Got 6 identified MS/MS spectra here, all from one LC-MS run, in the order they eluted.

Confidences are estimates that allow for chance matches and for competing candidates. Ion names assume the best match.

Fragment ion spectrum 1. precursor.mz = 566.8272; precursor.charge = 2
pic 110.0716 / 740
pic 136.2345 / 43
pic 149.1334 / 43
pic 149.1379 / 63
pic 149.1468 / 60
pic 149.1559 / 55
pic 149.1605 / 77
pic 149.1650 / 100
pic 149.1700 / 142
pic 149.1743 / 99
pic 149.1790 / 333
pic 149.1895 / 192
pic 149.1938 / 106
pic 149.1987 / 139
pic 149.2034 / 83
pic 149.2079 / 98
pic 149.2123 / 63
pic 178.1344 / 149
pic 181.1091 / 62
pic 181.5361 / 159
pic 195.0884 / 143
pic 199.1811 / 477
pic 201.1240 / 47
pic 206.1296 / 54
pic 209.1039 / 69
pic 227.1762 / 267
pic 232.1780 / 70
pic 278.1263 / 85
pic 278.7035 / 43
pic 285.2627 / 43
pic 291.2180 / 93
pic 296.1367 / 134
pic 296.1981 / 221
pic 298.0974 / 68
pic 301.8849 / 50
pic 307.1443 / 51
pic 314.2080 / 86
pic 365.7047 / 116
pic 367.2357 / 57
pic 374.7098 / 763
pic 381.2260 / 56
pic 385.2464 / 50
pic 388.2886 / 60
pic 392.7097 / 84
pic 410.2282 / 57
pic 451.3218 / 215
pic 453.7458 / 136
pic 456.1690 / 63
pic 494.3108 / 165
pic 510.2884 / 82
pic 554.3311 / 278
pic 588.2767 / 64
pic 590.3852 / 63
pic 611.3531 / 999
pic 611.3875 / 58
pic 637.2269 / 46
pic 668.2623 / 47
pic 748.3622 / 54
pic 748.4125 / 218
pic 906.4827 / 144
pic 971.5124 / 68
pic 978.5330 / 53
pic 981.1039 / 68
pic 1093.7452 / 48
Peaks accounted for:
y3 611.3531
y4 2+ 374.7098
imm H 110.0716
a2 199.1811
y2 554.3311
b2 227.1762
b3-H2O 296.1981
y4 748.4125
y1 451.3218
y6 906.4827
int. HG 195.0884
y6 2+ 453.7458
int. SAH 296.1367
b3 314.2080
int. SAH-H2O 278.1263
y7 2+ 510.2884
int. AH 209.1039
int. HGC 298.0974
int. AH-CO 181.1091
b4-H2O 367.2357
y5 2+ 410.2282
b4 385.2464
int. IS 201.1240
Best match: IISAHGCK[TMTpro]
Est. probability: 99%
Calculated mass: 1131.6395 Da
Precursor mass error: +0.3 ppm
Protein: Sodium/potassium-transporting ATPase subunit alpha-3 (Atp1a3, Q6PIC6)
Position in protein: 195-202

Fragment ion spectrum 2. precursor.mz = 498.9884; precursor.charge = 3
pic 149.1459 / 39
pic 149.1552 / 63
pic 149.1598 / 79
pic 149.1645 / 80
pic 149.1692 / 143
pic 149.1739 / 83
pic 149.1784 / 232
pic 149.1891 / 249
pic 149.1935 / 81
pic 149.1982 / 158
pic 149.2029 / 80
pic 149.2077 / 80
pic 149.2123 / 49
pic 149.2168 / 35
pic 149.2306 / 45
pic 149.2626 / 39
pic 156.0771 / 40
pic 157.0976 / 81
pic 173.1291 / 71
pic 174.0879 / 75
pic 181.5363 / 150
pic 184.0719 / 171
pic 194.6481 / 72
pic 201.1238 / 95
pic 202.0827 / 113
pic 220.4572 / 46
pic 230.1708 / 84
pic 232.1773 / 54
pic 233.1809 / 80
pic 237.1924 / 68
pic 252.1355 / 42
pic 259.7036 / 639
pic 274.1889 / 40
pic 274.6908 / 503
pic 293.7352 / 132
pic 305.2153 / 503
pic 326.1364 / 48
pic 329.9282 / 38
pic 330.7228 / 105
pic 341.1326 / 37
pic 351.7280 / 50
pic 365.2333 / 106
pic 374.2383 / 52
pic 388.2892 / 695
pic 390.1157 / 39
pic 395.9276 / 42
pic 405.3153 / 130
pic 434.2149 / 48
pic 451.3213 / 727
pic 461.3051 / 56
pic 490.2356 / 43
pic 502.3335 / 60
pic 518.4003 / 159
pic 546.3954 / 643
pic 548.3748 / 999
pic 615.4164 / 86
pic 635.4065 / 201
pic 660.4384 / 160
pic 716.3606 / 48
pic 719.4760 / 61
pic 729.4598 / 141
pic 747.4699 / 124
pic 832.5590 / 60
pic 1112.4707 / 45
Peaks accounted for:
y2 548.3748
y1 451.3213
b2 546.3954
y2 2+ 274.6908
tag ion 305.2153
y3 635.4065
int. NS-H2O 184.0719
b3 660.4384
a2 518.4003
b4-H2O 729.4598
a1 405.3153
b4 747.4699
int. NS 202.0827
b4-H2O 2+ 365.2333
b3 2+ 330.7228
int. SL 201.1238
int. NS-CO 174.0879
int. SL-CO 173.1291
a4 719.4760
b4 2+ 374.2383
Best match: K[TMTpro]INSLSPK[TMTpro]
Est. probability: 85%
Calculated mass: 1493.9427 Da
Precursor mass error: +0.5 ppm
Protein: Leucine-rich glioma-inactivated protein 1 (Lgi1, Q9JIA1)
Position in protein: 210-217

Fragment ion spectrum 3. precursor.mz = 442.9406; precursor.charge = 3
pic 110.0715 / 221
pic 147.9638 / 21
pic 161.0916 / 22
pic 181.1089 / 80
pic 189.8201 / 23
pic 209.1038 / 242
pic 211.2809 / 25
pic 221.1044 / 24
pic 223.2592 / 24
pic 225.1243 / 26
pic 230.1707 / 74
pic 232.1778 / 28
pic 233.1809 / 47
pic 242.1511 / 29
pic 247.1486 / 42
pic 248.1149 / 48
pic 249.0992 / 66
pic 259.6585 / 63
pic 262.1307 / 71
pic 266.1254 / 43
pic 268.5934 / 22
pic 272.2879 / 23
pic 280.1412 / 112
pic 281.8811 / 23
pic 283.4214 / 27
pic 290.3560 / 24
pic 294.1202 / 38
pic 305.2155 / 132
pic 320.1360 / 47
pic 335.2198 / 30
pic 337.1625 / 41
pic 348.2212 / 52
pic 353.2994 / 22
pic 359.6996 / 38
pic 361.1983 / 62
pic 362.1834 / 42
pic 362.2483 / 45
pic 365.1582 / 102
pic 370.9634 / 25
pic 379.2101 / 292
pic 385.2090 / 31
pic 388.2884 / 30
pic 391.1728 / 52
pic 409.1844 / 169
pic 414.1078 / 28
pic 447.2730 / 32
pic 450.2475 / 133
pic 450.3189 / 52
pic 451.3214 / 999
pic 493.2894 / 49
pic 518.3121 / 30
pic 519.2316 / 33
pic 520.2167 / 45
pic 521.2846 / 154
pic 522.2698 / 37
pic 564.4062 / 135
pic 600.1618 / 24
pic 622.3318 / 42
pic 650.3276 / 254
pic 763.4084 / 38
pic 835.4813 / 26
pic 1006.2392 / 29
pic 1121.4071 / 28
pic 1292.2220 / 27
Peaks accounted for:
y1 451.3214
b3 379.2101
b6 650.3276
int. HA 209.1038
imm H 110.0715
int. HAAE 409.1844
b5 521.2846
y2 564.4062
b4 450.2475
tag ion 305.2155
int. HAA 280.1412
int. HA-CO 181.1089
b3-H2O 361.1983
a5 493.2894
int. QH 266.1254
b3-NH3 362.1834
a6 622.3318
int. QHA 337.1625
b7 763.4084
int. AAEL 385.2090
b2 242.1511
b2-NH3 225.1243
Best match: LQHAAELIK[TMTpro]
Est. probability: 99%
Calculated mass: 1325.7992 Da
Precursor mass error: +0.6 ppm
Protein: Programmed cell death 6-interacting protein (Pdcd6ip, Q9WU78)
Position in protein: 277-285

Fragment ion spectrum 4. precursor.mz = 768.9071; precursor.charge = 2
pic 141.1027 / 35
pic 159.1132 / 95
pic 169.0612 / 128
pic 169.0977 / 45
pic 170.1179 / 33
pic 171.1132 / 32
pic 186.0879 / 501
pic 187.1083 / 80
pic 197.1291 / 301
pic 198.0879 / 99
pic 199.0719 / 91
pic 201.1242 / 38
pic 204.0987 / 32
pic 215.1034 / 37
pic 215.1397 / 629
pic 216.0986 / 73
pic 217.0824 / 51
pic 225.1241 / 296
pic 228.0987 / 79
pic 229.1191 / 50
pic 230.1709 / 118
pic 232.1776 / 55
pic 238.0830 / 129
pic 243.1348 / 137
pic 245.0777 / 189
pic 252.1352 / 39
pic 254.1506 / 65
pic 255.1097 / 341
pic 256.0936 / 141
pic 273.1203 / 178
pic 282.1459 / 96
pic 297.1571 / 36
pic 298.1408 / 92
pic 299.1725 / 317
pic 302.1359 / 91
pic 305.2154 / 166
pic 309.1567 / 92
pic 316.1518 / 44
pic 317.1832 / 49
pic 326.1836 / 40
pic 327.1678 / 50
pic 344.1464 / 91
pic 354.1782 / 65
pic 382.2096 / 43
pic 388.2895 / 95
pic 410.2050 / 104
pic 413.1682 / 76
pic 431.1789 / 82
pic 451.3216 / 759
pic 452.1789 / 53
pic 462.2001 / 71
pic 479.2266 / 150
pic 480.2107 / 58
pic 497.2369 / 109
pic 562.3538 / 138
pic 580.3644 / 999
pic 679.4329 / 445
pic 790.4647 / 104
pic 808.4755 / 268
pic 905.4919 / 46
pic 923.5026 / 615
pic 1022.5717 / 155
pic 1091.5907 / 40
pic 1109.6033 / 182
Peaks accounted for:
y2 580.3644
y1 451.3216
a2 215.1397
y5 923.5026
int. GQ 186.0879
y3 679.4329
int. GQS-H2O 255.1097
int. IGQ 299.1725
b2-H2O 225.1241
y4 808.4755
int. DE 245.0777
y7 1109.6033
int. GQS 273.1203
tag ion 305.2154
y6 1022.5717
y2-H2O 562.3538
b2 243.1348
b5-H2O 497.2369
y4-H2O 790.4647
b4-H2O 410.2050
int. QS-H2O 198.0879
b3-H2O 282.1459
int. SV-CO 159.1132
int. VDE 344.1464
int. SVD 302.1359
int. SVDE 431.1789
int. SV 187.1083
int. QS 216.0986
int. DE-CO 217.0824
int. EV 229.1191
y5-H2O 905.4919
int. SV-H2O 169.0977
y7-H2O 1091.5907
int. EV-CO 201.1242
int. VD 215.1034
int. IG 171.1132
Best match: EIGQSVDEVEK[TMTpro]
Est. probability: 99%
Calculated mass: 1535.8004 Da
Precursor mass error: -0.5 ppm
Protein: Spectrin beta chain, non-erythrocytic 1 (Sptbn1, Q62261)
Position in protein: 2044-2054

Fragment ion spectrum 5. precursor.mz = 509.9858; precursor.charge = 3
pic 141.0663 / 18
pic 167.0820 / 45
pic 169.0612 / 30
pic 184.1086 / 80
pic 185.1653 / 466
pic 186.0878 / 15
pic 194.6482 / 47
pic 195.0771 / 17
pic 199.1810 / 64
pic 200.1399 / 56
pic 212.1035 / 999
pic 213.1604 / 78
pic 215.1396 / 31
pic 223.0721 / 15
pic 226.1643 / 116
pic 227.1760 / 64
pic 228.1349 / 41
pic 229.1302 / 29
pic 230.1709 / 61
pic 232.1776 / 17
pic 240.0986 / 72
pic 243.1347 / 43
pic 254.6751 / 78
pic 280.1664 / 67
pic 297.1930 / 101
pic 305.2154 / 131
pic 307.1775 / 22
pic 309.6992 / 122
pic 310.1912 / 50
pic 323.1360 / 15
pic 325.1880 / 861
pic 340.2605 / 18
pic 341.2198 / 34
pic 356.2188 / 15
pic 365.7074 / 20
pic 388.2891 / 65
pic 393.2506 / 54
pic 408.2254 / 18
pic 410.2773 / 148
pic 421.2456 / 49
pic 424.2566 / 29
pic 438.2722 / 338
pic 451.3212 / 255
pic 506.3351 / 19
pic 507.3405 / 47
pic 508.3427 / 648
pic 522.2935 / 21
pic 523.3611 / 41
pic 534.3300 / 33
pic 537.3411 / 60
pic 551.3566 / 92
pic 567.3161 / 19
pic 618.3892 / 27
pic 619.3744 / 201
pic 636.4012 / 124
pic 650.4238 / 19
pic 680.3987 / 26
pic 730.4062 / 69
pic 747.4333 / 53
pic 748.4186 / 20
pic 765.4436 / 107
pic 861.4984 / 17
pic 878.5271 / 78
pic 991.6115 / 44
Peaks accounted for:
int. PNI 325.1880
y2 508.3427
a2 185.1653
int. PNIL 438.2722
y1 451.3212
y3-NH3 619.3744
tag ion 305.2154
y3 636.4012
y1 2+ 226.1643
y4 765.4436
int. PNILL 551.3566
b2 213.1604
y2 2+ 254.6751
y5 878.5271
b5 537.3411
y4-H2O 747.4333
y3-NH3 2+ 310.1912
y6 991.6115
int. NIL 341.2198
b4 424.2566
y3-H2O 618.3892
int. PNILLE 680.3987
y4-NH3 748.4186
b6 650.4238
int. ILL 340.2605
y5-NH3 861.4984
int. LLE 356.2188
Best match: IVPNILLEQGK[TMTpro]
Est. probability: 99%
Calculated mass: 1526.9357 Da
Precursor mass error: -0.1 ppm
Protein: Citrate synthase, mitochondrial (Cs, Q9CZU6)
Position in protein: 383-393

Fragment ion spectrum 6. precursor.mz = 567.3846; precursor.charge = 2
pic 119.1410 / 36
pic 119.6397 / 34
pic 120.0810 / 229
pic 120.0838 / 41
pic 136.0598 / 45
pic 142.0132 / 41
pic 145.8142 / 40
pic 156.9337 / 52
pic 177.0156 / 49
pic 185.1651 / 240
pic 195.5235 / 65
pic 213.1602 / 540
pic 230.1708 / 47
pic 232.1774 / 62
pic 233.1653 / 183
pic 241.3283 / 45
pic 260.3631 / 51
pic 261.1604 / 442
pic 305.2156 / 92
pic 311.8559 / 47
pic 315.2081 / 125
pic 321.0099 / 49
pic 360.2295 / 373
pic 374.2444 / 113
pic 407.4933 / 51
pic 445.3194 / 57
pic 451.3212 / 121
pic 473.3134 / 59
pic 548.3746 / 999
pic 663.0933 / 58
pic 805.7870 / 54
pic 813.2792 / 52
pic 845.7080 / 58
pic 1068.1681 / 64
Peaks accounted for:
y2 548.3746
b2 213.1602
int. LF 261.1604
b3 360.2295
a2 185.1651
imm F 120.0810
int. LF-CO 233.1653
y1 451.3212
int. LFL 374.2444
tag ion 305.2156
b4 473.3134
a4 445.3194
Best match: VLFLIPK[TMTpro]
Est. probability: 95%
Calculated mass: 1132.7545 Da
Precursor mass error: +0.2 ppm

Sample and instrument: The sample was sourced from Mus musculus. The study asks whether chronic fluoxetine treatment in young adulthood changes the synaptic proteome of the cerebral cortex in the Ts65Dn Down syndrome mouse model compared with euploid littermates. Male trisomic and euploid mice received fluoxetine or water from 28 to 88 days of age (4 per group), and synaptic fractions were compared by multiplexed quantitative proteomics. Sample conditions: strain: Ts65Dn x B6C3F1 offspring; material: cerebral cortex synaptic fraction; extract: Triton-insoluble synaptic fraction. The protein sample was treated with trypsin for digestion. Tandem mass spectra were obtained on Orbitrap Fusion.